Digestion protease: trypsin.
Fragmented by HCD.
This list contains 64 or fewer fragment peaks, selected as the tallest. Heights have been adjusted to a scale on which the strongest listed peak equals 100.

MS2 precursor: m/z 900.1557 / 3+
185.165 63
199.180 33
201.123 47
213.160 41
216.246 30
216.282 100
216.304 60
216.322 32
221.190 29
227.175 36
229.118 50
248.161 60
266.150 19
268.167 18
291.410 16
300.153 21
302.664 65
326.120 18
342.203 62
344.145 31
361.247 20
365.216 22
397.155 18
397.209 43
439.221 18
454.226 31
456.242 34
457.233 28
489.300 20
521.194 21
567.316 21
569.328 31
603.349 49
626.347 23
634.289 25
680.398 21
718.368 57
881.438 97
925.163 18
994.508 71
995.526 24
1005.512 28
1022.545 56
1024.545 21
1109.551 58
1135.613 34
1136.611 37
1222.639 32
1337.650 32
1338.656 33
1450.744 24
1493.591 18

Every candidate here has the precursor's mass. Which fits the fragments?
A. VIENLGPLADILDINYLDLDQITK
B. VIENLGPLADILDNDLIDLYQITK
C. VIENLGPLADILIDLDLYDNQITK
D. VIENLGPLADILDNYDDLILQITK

C fits best. Counting the matched b and y ions gives 12 for A, 10 for B, 17 for C and 10 for D.

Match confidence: high
Assignments:
  185.17 a2
  199.18 int IL-CO
  201.12 int DI-CO
  213.16 b2
  227.18 int IL
  229.12 int DI
  248.16 y2
  268.17 int LGP
  300.15 int LAD
  342.20 b3
  344.15 int DLD
  361.25 y3
  397.21 int PLAD
  439.22 b4-NH3
  456.24 b4
  489.30 y4
  569.33 b5
  603.35 y5
  626.35 b6
  718.37 y6
  881.44 y7
  994.51 y8
  1005.51 b10-NH3
  1022.55 b10
  1109.55 y9
  1222.64 y10
  1337.65 y11
  1338.66 y11 iso1
  1450.74 y12